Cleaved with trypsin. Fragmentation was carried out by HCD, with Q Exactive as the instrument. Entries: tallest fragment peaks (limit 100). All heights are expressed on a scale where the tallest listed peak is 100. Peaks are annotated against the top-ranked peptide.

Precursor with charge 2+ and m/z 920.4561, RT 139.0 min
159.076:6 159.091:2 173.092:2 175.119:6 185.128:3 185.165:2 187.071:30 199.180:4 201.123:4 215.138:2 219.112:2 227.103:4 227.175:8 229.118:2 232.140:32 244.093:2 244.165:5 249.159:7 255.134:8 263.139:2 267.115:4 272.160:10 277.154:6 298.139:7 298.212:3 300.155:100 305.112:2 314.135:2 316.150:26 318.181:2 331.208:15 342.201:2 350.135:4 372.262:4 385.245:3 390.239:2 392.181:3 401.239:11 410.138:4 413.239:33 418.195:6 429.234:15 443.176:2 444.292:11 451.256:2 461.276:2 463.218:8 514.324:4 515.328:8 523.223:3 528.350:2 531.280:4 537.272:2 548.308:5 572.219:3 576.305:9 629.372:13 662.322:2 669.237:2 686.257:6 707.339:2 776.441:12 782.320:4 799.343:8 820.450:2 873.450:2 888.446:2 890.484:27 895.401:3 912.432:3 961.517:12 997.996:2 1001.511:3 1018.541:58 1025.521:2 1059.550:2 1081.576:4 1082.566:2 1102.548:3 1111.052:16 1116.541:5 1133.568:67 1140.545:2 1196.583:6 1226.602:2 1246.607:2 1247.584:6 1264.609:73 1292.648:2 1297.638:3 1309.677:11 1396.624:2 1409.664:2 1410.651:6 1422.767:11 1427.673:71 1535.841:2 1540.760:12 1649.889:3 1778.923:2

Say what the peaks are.
175.119	y1 +R
232.140	y2 +G
331.208	y3 +V
444.292	y4 +L
515.328	y5 +A
629.372	y6 +N
776.441	y7 +F
890.484	y8 +N
961.517	y9 +A
1018.541	y10 +G
1133.568	y11 +D
1264.609	y12 +M
1427.673	y13 +Y
1540.760	y14 +L
187.071	b2 +DA
300.155	b3 +L
413.239	b4 +L
576.305	b5 +Y
707.339	b6 +M
1396.624	b13
873.450	y8-NH3
1001.511	y10-NH3
1116.541	y11-NH3
1246.607	y12-H2O
1247.584	y12-NH3
1409.664	y13-H2O
1410.651	y13-NH3
159.076	a2
272.160	a3
385.245	a4
548.308	a5
185.128	internal AL
199.180	internal LL-CO
227.175	internal LL
244.093	internal DGA
249.159	internal LY-CO
277.154	internal LY
298.212	internal ALL
390.239	internal LLY
410.138	internal YMD
461.276	internal ALLY
523.223	internal LYMD

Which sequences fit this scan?
DALLYMDGANFNALVGR
Assignment confidence: 0.99

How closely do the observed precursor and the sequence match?
The theoretical value, m/z 920.4565, yields a relative error of -0.5 ppm.